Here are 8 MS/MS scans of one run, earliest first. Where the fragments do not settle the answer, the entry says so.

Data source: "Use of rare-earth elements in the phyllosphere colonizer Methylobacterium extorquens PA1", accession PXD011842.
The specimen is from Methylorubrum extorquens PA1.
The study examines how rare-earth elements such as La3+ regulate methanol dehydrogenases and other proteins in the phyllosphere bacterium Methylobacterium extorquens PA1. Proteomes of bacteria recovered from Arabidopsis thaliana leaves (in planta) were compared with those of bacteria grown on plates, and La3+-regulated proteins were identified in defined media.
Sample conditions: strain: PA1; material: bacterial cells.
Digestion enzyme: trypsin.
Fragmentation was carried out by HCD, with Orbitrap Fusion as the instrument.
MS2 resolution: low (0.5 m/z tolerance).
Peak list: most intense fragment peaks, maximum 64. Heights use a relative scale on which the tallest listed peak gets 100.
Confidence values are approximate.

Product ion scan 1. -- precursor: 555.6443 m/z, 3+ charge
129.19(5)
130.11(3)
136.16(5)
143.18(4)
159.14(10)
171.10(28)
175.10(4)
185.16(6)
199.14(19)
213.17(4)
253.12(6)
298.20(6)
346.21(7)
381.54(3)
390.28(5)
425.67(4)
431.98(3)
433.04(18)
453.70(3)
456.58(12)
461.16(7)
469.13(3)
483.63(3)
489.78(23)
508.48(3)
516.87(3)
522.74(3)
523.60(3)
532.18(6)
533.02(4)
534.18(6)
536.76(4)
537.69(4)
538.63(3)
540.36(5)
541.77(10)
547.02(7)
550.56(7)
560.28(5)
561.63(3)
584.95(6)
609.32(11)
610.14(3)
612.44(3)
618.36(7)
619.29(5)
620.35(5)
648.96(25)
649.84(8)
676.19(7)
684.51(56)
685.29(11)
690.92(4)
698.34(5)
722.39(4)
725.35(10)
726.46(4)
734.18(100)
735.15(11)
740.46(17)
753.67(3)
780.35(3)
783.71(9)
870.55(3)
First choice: VVVAGAHSLRDGQTVR - very high
Theoretical neutral mass: 1663.9118 Da
Interpreted peaks:
129.19(5) (?)
130.11(3) (?)
136.16(5) (?)
143.18(4) (?)
159.14(10) (?)
171.10(28) (a2)
175.10(4) (y1)
185.16(6) (?)
199.14(19) (b2)
213.17(4) (?)
253.12(6) (?)
298.20(6) (b3)
346.21(7) (?)
381.54(3) (?)
390.28(5) (?)
425.67(4) (?)
431.98(3) (?)
433.04(18) (y12^3+)
453.70(3) (?)
456.58(12) (y13^3+)
461.16(7) (?)
469.13(3) (?)
483.63(3) (?)
489.78(23) (y14^3+)
508.48(3) (?)
516.87(3) (?)
522.74(3) (?)
523.60(3) (?)
532.18(6) (?)
533.02(4) (?)
534.18(6) (?)
536.76(4) (?)
537.69(4) (?)
538.63(3) (?)
540.36(5) (?)
541.77(10) (?)
547.02(7) (?)
550.56(7) (?)
560.28(5) (y5)
561.63(3) (?)
584.95(6) (y10^2+)
609.32(11) (?)
610.14(3) (?)
612.44(3) (?)
618.36(7) (?)
619.29(5) (?)
620.35(5) (y11^2+)
648.96(25) (y12^2+)
649.84(8) (?)
676.19(7) (?)
684.51(56) (y13^2+)
685.29(11) (?)
690.92(4) (?)
698.34(5) (?)
722.39(4) (?)
725.35(10) (y14-NH3^2+ or y14-H2O^2+)
726.46(4) (?)
734.18(100) (y14^2+)
735.15(11) (?)
740.46(17) (?)
753.67(3) (?)
780.35(3) (?)
783.71(9) (y15^2+)
870.55(3) (?)

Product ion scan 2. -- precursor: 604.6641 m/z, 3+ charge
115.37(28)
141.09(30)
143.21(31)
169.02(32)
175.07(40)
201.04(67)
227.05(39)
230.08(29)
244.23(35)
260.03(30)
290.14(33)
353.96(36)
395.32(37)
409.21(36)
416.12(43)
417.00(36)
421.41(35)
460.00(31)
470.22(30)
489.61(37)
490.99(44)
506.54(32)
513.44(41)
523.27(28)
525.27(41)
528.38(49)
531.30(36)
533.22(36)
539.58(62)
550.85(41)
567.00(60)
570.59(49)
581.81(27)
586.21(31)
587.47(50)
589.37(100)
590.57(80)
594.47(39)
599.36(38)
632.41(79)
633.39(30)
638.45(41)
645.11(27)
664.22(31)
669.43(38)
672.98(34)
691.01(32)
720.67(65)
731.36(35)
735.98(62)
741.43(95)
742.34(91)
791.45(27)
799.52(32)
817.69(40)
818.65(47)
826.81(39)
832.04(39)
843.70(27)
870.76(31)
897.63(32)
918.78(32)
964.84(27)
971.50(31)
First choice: no reliable match

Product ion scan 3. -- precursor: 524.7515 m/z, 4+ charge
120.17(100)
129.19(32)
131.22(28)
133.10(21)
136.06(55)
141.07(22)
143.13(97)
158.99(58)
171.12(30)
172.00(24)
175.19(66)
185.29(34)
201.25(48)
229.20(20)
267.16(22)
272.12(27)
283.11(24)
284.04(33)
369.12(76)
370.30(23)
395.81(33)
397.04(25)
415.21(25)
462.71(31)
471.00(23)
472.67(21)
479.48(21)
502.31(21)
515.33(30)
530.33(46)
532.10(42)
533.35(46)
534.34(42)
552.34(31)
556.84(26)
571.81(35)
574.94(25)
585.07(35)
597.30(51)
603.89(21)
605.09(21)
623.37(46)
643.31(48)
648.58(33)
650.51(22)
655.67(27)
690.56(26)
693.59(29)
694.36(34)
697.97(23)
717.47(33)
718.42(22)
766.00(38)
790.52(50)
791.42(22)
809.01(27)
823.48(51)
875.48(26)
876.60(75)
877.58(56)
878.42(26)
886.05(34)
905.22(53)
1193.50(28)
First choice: TGEYDDGRLGEIFIDMHK - very high
Theoretical neutral mass: 2094.9681 Da
Interpreted peaks:
120.17(100) (imm(F))
129.19(32) (y1-H2O)
131.22(28) (a2)
133.10(21) (?)
136.06(55) (imm(Y))
141.07(22) (b2-H2O)
143.13(97) (?)
158.99(58) (b2)
171.12(30) (?)
172.00(24) (?)
175.19(66) (?)
185.29(34) (?)
201.25(48) (?)
229.20(20) (?)
267.16(22) (y2-NH3)
272.12(27) (?)
283.11(24) (?)
284.04(33) (y2)
369.12(76) (?)
370.30(23) (?)
395.81(33) (?)
397.04(25) (?)
415.21(25) (y3)
462.71(31) (?)
471.00(23) (?)
472.67(21) (y12^3+)
479.48(21) (?)
502.31(21) (?)
515.33(30) (?)
530.33(46) (y4)
532.10(42) (?)
533.35(46) (?)
534.34(42) (?)
552.34(31) (?)
556.84(26) (?)
571.81(35) (?)
574.94(25) (?)
585.07(35) (?)
597.30(51) (b11^2+)
603.89(21) (y15^3+)
605.09(21) (?)
623.37(46) (?)
643.31(48) (y5)
648.58(33) (?)
650.51(22) (?)
655.67(27) (?)
690.56(26) (?)
693.59(29) (?)
694.36(34) (?)
697.97(23) (?)
717.47(33) (?)
718.42(22) (?)
766.00(38) (y13^2+)
790.52(50) (y6)
791.42(22) (y6 iso1)
809.01(27) (?)
823.48(51) (y14^2+)
875.48(26) (?)
876.60(75) (?)
877.58(56) (?)
878.42(26) (?)
886.05(34) (?)
905.22(53) (y15^2+)
1193.50(28) (b11)

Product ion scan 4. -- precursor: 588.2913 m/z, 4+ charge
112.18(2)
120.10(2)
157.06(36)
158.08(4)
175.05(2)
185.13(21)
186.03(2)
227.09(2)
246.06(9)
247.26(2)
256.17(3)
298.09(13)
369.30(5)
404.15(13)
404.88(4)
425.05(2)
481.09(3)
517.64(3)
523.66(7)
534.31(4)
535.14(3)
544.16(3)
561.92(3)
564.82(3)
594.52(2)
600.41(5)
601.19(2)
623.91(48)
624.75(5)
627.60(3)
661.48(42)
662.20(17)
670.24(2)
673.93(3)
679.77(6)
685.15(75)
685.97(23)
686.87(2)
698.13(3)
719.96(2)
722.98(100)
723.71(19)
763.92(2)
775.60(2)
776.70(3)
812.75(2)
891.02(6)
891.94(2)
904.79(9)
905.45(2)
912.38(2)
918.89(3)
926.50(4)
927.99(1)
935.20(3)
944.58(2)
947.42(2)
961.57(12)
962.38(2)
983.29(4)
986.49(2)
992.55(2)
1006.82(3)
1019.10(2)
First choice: unknown

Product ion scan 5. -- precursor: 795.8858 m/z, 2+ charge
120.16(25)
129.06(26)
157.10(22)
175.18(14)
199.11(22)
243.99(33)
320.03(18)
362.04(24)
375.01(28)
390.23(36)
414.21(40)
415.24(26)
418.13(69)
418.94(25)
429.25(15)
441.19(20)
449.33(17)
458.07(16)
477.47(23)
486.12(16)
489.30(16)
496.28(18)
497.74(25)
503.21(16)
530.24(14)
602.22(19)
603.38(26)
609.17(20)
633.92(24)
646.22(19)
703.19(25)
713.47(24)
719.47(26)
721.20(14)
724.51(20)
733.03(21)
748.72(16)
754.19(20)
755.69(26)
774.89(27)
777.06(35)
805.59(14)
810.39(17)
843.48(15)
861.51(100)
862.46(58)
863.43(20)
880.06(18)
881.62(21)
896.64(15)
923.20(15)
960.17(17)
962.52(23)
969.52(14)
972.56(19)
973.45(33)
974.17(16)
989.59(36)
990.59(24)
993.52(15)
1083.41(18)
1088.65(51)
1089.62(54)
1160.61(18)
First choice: unassigned

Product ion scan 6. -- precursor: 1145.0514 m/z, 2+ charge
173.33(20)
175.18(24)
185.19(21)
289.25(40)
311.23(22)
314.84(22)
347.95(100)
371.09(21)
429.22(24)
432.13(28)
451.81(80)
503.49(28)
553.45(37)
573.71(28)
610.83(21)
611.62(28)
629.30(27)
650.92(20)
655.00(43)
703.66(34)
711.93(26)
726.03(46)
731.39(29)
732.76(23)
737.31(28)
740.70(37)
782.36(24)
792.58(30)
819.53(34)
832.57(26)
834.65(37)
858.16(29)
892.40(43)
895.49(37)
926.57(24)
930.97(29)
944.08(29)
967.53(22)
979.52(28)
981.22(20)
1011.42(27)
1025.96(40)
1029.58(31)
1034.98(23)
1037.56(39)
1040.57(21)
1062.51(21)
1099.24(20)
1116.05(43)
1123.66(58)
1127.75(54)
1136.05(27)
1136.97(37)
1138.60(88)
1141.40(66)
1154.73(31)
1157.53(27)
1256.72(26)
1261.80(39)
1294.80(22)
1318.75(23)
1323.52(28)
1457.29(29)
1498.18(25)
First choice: no confident match

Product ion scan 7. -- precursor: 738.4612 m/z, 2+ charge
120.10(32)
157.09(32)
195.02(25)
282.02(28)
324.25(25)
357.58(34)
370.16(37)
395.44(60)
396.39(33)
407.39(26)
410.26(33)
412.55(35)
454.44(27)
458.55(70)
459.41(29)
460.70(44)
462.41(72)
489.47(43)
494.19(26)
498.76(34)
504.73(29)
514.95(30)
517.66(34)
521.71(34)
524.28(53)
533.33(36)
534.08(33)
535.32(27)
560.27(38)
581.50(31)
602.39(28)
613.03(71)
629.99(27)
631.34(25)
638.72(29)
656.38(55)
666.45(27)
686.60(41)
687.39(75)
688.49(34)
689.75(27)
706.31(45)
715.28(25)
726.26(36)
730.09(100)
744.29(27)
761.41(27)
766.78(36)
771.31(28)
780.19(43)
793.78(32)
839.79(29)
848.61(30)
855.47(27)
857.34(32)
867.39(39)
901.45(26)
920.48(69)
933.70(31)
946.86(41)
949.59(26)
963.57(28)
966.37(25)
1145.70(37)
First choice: no peptide assigned

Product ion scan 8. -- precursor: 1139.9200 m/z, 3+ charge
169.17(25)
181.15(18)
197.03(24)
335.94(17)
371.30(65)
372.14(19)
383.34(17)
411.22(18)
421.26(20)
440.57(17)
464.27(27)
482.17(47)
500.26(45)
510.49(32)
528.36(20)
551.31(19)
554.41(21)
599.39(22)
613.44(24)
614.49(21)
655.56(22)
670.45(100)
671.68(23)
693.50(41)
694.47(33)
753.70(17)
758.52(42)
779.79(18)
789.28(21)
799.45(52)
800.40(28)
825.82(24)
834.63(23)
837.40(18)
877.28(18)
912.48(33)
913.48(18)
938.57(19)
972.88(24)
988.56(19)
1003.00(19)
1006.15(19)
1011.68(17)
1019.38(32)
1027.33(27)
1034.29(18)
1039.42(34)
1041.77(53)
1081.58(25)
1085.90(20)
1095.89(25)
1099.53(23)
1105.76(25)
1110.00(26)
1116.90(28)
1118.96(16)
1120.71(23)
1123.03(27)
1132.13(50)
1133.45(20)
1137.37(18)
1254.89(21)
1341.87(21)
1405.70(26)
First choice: LTPVAPSPAPAPETAEAGYDASAIEVLEGLEPVR - high
Theoretical neutral mass: 3416.7351 Da
Interpreted peaks:
169.17(25) (?)
181.15(18) (?)
197.03(24) (b2-H2O)
335.94(17) (y6^2+)
371.30(65) (y3)
372.14(19) (y3 iso1)
383.34(17) (?)
411.22(18) (b4)
421.26(20) (?)
440.57(17) (?)
464.27(27) (b5-H2O)
482.17(47) (b5)
500.26(45) (y4)
510.49(32) (?)
528.36(20) (?)
551.31(19) (a6)
554.41(21) (?)
599.39(22) (?)
613.44(24) (y5)
614.49(21) (?)
655.56(22) (?)
670.45(100) (y6)
671.68(23) (?)
693.50(41) (?)
694.47(33) (?)
753.70(17) (?)
758.52(42) (?)
779.79(18) (?)
789.28(21) (?)
799.45(52) (y7)
800.40(28) (y7 iso1)
825.82(24) (?)
834.63(23) (b9)
837.40(18) (?)
877.28(18) (?)
912.48(33) (y8)
913.48(18) (?)
938.57(19) (?)
972.88(24) (?)
988.56(19) (?)
1003.00(19) (?)
1006.15(19) (?)
1011.68(17) (y9)
1019.38(32) (?)
1027.33(27) (?)
1034.29(18) (?)
1039.42(34) (?)
1041.77(53) (?)
1081.58(25) (b12-H2O)
1085.90(20) (?)
1095.89(25) (y21^2+)
1099.53(23) (b12)
1105.76(25) (?)
1110.00(26) (?)
1116.90(28) (?)
1118.96(16) (?)
1120.71(23) (?)
1123.03(27) (?)
1132.13(50) (?)
1133.45(20) (?)
1137.37(18) (?)
1254.89(21) (?)
1341.87(21) (?)
1405.70(26) (?)